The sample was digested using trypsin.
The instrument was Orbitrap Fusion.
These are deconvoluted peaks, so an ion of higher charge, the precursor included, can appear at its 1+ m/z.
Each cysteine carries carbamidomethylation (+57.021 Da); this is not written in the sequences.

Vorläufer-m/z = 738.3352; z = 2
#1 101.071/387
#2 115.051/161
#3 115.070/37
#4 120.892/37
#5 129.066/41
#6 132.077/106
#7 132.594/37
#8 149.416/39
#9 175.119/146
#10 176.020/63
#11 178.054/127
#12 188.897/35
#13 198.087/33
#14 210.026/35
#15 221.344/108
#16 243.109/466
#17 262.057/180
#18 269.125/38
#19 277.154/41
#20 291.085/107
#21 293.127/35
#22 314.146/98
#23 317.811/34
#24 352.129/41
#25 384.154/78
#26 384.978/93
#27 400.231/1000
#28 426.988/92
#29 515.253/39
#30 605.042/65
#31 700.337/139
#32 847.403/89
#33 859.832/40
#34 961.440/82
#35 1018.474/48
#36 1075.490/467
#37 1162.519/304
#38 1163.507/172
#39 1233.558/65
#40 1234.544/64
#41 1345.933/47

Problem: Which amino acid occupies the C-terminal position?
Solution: R, that is, arginine.

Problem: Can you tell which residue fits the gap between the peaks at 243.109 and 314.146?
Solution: The spacing comes out at 71.037. That corresponds to alanine (A), residue mass 71.037.

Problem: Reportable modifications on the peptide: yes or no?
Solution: No modification to report.

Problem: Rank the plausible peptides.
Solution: {"GGQASGGNFANDPQR": "99%"}

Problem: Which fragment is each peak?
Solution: [(175.119, "y1"), (400.231, "y3"), (515.253, "y4"), (700.337, "y6"), (847.403, "y7"), (961.440, "y8"), (1018.474, "y9"), (1075.490, "y10"), (1162.519, "y11"), (1233.558, "y12"), (115.051, "b2"), (243.109, "b3"), (314.146, "b4"), (384.154, "b5-NH3"), (101.071, "imm. Q")]

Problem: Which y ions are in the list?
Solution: y1, y3, y4, y6, y7, y8, y9, y10, y11 and y12.

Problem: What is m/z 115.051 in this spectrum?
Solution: The peak at m/z 115.051 is assigned to b2, which represents the first 2 residues (GG), charge 1+.

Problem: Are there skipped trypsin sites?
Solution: None.